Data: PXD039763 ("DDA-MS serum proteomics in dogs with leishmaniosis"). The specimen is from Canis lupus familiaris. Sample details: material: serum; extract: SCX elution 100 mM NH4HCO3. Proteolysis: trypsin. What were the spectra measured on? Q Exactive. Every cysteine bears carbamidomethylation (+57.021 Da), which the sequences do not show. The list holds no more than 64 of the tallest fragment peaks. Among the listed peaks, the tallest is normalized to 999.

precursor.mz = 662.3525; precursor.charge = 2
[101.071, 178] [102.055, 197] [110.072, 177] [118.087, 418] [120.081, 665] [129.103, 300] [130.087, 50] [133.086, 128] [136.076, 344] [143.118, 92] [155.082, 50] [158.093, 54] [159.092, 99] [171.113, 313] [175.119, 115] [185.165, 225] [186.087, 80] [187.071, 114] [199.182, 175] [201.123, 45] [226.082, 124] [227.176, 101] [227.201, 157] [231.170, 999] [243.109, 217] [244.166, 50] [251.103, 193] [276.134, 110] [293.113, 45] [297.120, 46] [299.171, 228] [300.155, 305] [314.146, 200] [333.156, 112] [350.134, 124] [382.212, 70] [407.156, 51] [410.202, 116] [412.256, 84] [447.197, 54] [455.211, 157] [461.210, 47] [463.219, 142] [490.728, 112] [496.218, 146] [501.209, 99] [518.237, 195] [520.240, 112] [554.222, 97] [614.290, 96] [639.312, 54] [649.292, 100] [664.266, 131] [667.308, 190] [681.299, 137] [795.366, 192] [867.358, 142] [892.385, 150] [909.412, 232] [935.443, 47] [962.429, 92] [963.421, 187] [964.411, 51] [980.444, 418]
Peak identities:
118.087  y1
231.170  y2
171.113  b2
300.155  b3
463.219  b4
520.240  b5
667.308  b6
795.366  b7
909.412  b8
980.444  b9
649.292  b6-18
892.385  b8-17
962.429  b9-18
963.421  b9-17
143.118  a2
639.312  a6
158.093  int(NA-28)
186.087  int(NA)
187.071  int(GE)
199.182  int(LL-28)
227.176  int(LL)
243.109  int(QN)
276.134  int(FQ)
293.113  int(EY)
299.171  int(NAL)
314.146  int(QNA)
333.156  int(GFQ)
350.134  int(GEY)
407.156  int(GEYG)
412.256  int(NALL)
447.197  int(GFQN)
496.218  int(YGFQ)
101.071  Imm-Q
102.055  Imm-E
120.081  Imm-F
136.076  Imm-Y
Proposed sequence: LGEYGFQNALLV
Est. probability: 50%
Alternatives: LGEYGFQNALIV (50%)
I/L variants: identical fragment masses.
Neutral mass: 1322.690 Da